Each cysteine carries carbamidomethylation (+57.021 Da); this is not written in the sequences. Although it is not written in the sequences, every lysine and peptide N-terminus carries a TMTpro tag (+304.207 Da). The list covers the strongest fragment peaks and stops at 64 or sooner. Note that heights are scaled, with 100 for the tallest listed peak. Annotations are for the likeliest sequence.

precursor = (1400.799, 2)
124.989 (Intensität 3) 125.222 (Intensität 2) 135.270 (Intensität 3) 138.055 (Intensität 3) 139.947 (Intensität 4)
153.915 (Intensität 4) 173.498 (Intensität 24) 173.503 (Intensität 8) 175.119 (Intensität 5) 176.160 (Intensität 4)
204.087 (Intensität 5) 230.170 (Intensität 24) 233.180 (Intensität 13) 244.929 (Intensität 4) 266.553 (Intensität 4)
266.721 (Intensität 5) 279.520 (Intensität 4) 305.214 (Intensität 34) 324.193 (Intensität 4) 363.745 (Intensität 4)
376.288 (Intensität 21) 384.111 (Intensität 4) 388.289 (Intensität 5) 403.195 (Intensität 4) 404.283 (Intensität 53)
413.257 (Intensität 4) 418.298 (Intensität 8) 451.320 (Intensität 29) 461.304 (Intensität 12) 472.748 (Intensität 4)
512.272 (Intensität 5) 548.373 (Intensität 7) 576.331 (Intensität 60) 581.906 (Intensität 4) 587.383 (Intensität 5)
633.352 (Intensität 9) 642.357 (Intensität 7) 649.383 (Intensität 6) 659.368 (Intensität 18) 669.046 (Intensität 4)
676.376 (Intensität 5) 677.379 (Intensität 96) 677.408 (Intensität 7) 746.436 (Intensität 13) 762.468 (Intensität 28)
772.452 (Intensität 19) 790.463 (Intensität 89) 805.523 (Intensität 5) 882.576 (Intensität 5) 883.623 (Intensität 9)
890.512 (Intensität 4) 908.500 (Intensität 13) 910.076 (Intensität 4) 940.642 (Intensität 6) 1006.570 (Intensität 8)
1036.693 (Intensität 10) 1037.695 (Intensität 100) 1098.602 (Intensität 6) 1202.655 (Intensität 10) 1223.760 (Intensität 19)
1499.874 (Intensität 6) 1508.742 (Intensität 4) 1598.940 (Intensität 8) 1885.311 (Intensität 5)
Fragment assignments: 451.320 (y1 +K), 883.623 (y2 +K), 940.642 (y3 +G), 1037.695 (y4 +P), 1223.760 (y6 +GE), 1499.874 (y8 +FE), 1598.940 (y9 +V), 404.283 (b1 +V), 461.304 (b2 +G), 576.331 (b3 +D), 677.379 (b4 +T), 790.463 (b5 +I), 1202.655 (b9), 659.368 (b4-H2O), 772.452 (b5-H2O), 376.288 (a1), 649.383 (a4), 762.468 (a5), 512.272 (internal-PSVEV), 587.383 (internal-PGK), 305.214 (intact tag)
Peptide: VGDTIPSVEVFEGEPGKK
Probability: 99%
Competing matches: none in contention
Modified residues: only the fixed ones
Share of listed intensity explained: 70%
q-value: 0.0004
Source protein: Peroxiredoxin-5, mitochondrial (Prdx5, Q9R063)
Protein positions: 57-74
Organism: Rattus norvegicus
Order not fixed by the main ion series: P6-E9, F11-E12, G13-E14

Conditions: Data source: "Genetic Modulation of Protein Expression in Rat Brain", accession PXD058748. Derived from Rattus norvegicus. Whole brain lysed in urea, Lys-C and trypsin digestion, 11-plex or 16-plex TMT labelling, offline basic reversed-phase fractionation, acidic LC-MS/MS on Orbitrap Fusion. Recorded for this sample: material: whole brain. Proteins were cut into peptides with trypsin. Spectra were acquired by HCD fragmentation; the instrument was Orbitrap Fusion.